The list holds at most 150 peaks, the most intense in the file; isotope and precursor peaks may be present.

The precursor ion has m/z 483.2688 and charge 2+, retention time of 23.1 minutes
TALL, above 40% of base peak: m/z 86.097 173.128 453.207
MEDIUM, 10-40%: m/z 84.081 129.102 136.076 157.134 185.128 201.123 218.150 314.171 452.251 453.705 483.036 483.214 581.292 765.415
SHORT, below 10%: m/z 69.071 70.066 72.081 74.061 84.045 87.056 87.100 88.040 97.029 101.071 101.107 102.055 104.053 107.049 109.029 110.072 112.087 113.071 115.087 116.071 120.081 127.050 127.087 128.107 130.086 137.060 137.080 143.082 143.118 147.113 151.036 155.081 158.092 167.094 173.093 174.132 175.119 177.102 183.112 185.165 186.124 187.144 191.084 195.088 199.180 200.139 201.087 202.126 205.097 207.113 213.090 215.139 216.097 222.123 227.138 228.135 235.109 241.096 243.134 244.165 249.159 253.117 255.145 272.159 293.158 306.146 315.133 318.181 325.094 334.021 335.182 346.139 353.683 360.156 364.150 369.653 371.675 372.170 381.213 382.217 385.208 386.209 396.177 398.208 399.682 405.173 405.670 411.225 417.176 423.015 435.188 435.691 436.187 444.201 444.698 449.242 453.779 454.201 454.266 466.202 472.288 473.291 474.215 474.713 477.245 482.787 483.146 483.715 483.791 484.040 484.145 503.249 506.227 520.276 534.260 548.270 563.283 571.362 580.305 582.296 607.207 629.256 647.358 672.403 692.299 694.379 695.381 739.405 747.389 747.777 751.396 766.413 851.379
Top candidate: SLAIEAYAK 99%
Calculated mass: 964.5229 Da
Mass error: +0.1 ppm
Matched intensity: 55%
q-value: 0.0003
Fragment assignments: [(173.128, "a2"), (86.097, "L/I immonium"), (201.123, "b2"), (765.415, "y7"), (136.076, "Y immonium"), (581.292, "y5"), (157.134, "internal-LA-CO"), (314.171, "internal-AIE"), (84.081, "K-NH3 immonium"), (129.102, "y1-H2O"), (452.251, "y4"), (185.128, "internal-LA"), (218.150, "y2"), (381.213, "y3"), (147.113, "y1"), (385.208, "internal-AIEA"), (694.379, "y6"), (272.159, "b3"), (174.132, "a2 M+1"), (766.413, "y7 M+1"), (435.188, "internal-EAYA"), (130.086, "y1-NH3"), (243.134, "internal-IE"), (364.150, "internal-EAY"), (563.283, "y5-H2O"), (201.087, "internal-EA"), (84.045, "E-H2O immonium"), (235.109, "internal-AY"), (102.055, "E immonium"), (200.139, "y2-H2O"), (207.113, "internal-AY-CO"), (306.146, "internal-AYA"), (173.093, "internal-EA-CO"), (346.139, "internal-EAY-H2O"), (87.100, "L/I immonium M+1"), (436.187, "internal-EAYA M+1"), (202.126, "b2 M+1"), (382.217, "y3 M+1"), (582.296, "y5 M+1"), (695.381, "y6 M+1"), (244.165, "a3"), (386.209, "internal-AIEA M+1"), (215.139, "internal-IE-CO"), (137.080, "Y immonium M+1"), (183.112, "b2-H2O"), (101.107, "K immonium")]

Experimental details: The biological material was derived from Plasmodium falciparum 3D7. Digested with trypsin. MS2 spectra: HCD, acquired on Q Exactive HF.